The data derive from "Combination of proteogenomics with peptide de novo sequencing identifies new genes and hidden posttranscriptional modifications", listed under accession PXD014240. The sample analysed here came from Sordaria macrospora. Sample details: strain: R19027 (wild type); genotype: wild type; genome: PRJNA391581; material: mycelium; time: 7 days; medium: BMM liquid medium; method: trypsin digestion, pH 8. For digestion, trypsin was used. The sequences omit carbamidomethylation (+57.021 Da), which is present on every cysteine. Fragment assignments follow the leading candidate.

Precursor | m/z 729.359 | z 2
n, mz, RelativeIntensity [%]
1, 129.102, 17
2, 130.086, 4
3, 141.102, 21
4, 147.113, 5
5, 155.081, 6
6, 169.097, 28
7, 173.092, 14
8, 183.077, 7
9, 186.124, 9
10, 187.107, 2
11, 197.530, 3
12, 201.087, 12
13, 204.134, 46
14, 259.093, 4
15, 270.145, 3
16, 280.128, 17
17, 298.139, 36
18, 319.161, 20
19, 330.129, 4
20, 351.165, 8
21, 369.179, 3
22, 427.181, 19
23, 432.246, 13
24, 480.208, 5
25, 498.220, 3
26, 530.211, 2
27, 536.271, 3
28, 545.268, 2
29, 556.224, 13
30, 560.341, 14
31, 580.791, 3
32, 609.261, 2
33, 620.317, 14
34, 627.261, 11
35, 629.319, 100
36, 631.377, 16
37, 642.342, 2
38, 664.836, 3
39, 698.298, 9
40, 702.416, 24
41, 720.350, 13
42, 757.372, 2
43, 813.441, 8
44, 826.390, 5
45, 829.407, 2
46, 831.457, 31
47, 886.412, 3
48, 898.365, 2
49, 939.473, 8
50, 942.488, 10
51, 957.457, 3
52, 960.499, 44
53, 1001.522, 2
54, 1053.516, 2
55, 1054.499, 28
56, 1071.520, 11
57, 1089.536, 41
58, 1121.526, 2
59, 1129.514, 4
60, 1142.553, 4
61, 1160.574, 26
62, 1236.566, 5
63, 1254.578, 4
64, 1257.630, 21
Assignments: 147.113 is y1 | 204.134 is y2 | 319.161 is y3 | 432.246 is y4 | 560.341 is y5 | 631.377 is y6 | 702.416 is y7 | 831.457 is y8 | 960.499 is y9 | 1089.536 is y10 | 545.268 is y10++ | 1160.574 is y11 | 580.791 is y11++ | 1257.630 is y12 | 629.319 is y12++ | 664.836 is y13++ | 201.087 is b2 | 298.139 is b3 | 369.179 is b4 | 498.220 is b5 | 627.261 is b6 | 1254.578 is b12 | 129.102 is y1-H2O | 130.086 is y1-NH3 | 186.124 is y2-H2O | 187.107 is y2-NH3 | 813.441 is y8-H2O | 942.488 is y9-H2O | 1071.520 is y10-H2O | 536.271 is y10-H2O++ | 620.317 is y12-H2O++ | 183.077 is b2-H2O | 280.128 is b3-H2O | 351.165 is b4-H2O | 480.208 is b5-H2O | 1236.566 is b12-H2O | 173.092 is a2 | 270.145 is a3 | 720.350 is p-H2O++ | 141.102 is AP-CO internal | 169.097 is AP internal | 259.093 is EE internal | 330.129 is AEE internal | 427.181 is PAEE internal | 556.224 is PAEEE internal
Top candidate: EAPAEEEAAKIDGK [0.99]
Formula: C61H100N16O25
Monoisotopic mass: 1456.7046 Da
Explained intensity: 88%
Bonds covered: 13 of 13
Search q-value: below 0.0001
From protein: Uncharacterized protein (SMACR_03978, A0A8S9A0S3)
Protein positions: 1124-1137
Taxon: Sordaria macrospora
Measured neutral mass: 1456.703 Da
Stretches of unproven order: none